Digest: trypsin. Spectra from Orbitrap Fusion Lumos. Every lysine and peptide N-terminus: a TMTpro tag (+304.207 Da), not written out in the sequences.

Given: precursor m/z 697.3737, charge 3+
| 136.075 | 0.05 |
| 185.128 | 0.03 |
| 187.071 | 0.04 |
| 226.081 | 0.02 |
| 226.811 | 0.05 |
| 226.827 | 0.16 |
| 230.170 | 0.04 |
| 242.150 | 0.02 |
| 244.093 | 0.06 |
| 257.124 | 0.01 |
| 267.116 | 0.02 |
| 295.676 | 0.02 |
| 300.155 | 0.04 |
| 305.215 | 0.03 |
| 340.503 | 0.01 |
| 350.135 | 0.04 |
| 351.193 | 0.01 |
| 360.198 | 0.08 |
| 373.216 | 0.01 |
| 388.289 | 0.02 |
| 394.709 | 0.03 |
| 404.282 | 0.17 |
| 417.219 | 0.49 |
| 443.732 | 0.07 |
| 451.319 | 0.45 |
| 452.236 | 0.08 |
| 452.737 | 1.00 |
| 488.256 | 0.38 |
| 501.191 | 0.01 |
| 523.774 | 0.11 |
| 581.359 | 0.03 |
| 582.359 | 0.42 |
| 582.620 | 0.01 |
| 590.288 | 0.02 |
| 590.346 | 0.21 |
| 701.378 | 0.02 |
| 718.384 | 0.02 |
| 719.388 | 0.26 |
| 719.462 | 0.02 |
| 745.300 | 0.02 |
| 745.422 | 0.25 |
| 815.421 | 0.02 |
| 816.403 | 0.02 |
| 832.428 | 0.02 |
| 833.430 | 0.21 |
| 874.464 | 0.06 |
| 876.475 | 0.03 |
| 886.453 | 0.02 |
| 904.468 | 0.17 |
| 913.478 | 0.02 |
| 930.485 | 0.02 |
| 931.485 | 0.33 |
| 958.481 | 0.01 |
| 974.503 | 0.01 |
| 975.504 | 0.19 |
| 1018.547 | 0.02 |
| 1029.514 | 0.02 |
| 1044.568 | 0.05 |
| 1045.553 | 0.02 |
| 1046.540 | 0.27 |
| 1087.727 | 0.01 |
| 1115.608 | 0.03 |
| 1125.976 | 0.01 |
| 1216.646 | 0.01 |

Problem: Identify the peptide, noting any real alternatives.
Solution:
1) VGEENAAALGEYMK 99%

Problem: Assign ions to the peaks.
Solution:
y1	451.32
y2	582.36
y3	745.42
y3++	373.22
y4	874.46
y5	931.49
y6	1044.57
y7	1115.61
b1	404.28
b3	590.35
b4	719.39
b5	833.43
b6	904.47
b7	975.50
b8	1046.54
b10	1216.65
y5-H2O	913.48
b4-H2O	701.38
b5-NH3	816.40
b6-H2O	886.45
b7-NH3	958.48
b8-NH3	1029.51
a6	876.48
a8	1018.55
p++	1045.55
AL internal	185.13
GE internal	187.07
EN-H2O internal	226.08
ALG internal	242.15
EN internal	244.09
NAA internal	257.12
LGE internal	300.16
GEY internal	350.14
imm(Y)	136.08
intact tag	305.22

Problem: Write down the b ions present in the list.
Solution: b1, b3, b4, b5, b6, b7, b8 and b10.

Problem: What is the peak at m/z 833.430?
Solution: m/z 833.430 is labelled b5, which refers to the first 5 residues (VGEEN), charge 1+.

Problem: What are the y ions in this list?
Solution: y1, y2, y3, y4, y5, y6 and y7.

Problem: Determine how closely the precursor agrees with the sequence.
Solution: The error is -0.9 ppm, given a calculated m/z of 697.3743.